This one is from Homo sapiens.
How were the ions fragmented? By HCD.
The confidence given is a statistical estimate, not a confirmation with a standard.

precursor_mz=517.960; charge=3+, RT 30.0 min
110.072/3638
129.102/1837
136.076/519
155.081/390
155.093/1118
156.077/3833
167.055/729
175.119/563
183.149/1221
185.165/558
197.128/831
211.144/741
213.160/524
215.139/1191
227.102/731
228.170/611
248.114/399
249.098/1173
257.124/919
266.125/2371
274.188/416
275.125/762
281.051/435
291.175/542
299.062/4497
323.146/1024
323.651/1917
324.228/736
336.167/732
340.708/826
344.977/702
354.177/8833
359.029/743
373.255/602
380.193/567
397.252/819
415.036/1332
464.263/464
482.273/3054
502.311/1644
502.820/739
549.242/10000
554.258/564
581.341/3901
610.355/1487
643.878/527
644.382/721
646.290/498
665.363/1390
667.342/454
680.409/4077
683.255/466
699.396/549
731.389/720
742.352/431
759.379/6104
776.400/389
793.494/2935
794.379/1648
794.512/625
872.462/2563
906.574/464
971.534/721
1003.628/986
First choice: HQGPEPLLVVKPTH (99%)
Modified residues: none; Calculated mass: 1550.8569 Da; Cleavages seen: 11 of 13
Annotation: b5 (549.242) | y3 (354.177) | b7 (759.379) | y6 (680.409) | y5 (581.341) | y1 (156.077) | imm. H (110.072) | y4 (482.273) | y7 (793.494) | b8 (872.462) | b2 (266.125) | b6²⁺ (323.651) | int. PL-CO (183.149) | b2-NH3 (249.098) | b3 (323.146) | y9 (1003.628) | y2 (257.124) | y6²⁺ (340.708) | y7²⁺ (397.252) | b5²⁺ (275.125) | int. PL (211.144) | int. PLL (324.228) | y3-H2O (336.167) | int. PE (227.102) | y12²⁺ M+1 (644.382) | b9 (971.534) | a7 (731.389) | int. VK (228.170) | b7²⁺ (380.193) | int. LV-CO (185.165) | y13-NH3²⁺ (699.396) | y5²⁺ (291.175) | y12²⁺ (643.878) | int. LV (213.160) | b6 (646.290) | y4-H2O (464.263) | y8 (906.574) | b7-NH3 (742.352) | b2-H2O (248.114) | int. GP (155.081)